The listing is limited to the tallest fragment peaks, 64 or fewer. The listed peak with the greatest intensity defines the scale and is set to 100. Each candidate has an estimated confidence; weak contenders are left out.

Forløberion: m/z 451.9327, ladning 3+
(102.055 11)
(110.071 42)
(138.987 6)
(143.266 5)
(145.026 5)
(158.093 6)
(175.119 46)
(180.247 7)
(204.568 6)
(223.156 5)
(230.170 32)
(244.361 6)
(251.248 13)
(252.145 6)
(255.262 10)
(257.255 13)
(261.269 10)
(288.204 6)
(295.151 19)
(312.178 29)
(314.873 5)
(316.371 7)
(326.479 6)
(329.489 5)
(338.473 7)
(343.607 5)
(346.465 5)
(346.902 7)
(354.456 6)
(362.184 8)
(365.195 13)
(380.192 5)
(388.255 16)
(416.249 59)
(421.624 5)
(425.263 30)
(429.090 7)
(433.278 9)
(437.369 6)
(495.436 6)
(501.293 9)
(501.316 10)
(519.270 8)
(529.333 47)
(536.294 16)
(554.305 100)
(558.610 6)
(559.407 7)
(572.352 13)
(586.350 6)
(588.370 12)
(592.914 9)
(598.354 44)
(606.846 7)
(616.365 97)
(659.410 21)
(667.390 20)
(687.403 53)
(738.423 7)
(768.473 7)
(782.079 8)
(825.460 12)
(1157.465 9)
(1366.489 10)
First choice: [TMT6plex]-WISAIELHR
Match confidence: firm, 99%
Elemental formula: C60[13C]4H101N16[15N]O15
Mass error: -0.4 ppm
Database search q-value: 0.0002
Protein: Collagen type IV alpha-3-binding protein (MGAL_10B081543, A0A8B6HS35)
Protein positions: 117-125
Observed mass: 1352.776 Da
Residues the ladder does not order: none
Annotated peaks:
| m/z | ion |
|---|---|
| 175.119 | y1 |
| 312.178 | y2 |
| 425.263 | y3 |
| 554.305 | y4 |
| 667.390 | y5 |
| 738.423 | y6 |
| 825.460 | y7 |
| 416.249 | b1 |
| 529.333 | b2 |
| 616.365 | b3 |
| 687.403 | b4 |
| 158.093 | y1-NH3 |
| 295.151 | y2-NH3 |
| 536.294 | y4-H2O |
| 598.354 | b3-H2O |
| 388.255 | a1 |
| 588.370 | a3 |
| 659.410 | a4 |
| 362.184 | int. ELH-H2O |
| 380.192 | int. ELH |
| 102.055 | imm E |
| 110.071 | imm H |
| 230.170 | cleaved tag |

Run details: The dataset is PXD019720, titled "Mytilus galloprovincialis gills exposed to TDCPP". Species sampled: Mytilus galloprovincialis. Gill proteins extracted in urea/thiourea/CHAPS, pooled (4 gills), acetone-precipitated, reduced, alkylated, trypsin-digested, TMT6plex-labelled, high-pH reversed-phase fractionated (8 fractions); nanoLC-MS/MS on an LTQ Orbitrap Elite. Sample details: run type: fraction series; material: gills; mixed conditions: control, solvent control (acetone) and TDCPP 10 µg/L at 7 and 28 days; extract: high pH reversed-phase peptide fraction; fraction: fraction 7. The peptides come from proteins digested with trypsin. The mass spectrometer was LTQ Orbitrap Elite.